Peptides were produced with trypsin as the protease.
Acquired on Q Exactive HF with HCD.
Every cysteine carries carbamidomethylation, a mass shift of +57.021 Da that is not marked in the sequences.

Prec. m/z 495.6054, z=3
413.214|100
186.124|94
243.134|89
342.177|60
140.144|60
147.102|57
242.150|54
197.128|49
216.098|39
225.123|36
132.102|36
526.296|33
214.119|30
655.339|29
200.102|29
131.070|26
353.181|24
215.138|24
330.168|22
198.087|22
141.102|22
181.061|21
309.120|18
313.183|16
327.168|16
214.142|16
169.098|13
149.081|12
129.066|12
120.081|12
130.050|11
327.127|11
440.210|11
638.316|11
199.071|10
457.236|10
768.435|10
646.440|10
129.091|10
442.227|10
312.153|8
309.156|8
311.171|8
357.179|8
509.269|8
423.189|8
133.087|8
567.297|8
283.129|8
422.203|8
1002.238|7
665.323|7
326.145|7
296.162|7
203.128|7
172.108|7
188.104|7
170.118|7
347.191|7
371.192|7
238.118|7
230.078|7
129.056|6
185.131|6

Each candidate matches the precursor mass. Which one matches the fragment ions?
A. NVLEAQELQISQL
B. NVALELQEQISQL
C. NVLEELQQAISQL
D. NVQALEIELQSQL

Answer: D
Matched b and y ions per candidate: 4 for A, 4 for B, 3 for C and 8 for D.

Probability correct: 0.99
Assigned peaks: [(132.102, "y1"), (186.124, "a2"), (214.119, "b2"), (242.150, "y2-H2O"), (243.134, "y2-NH3"), (330.168, "y3-NH3"), (342.177, "b3"), (347.191, "y3"), (353.181, "int ELQ-H2O"), (371.192, "int ELQ"), (413.214, "b4"), (442.227, "int QALE"), (457.236, "y4-H2O"), (509.269, "b5-NH3"), (526.296, "b5"), (638.316, "b6-NH3"), (655.339, "b6"), (768.435, "b7")]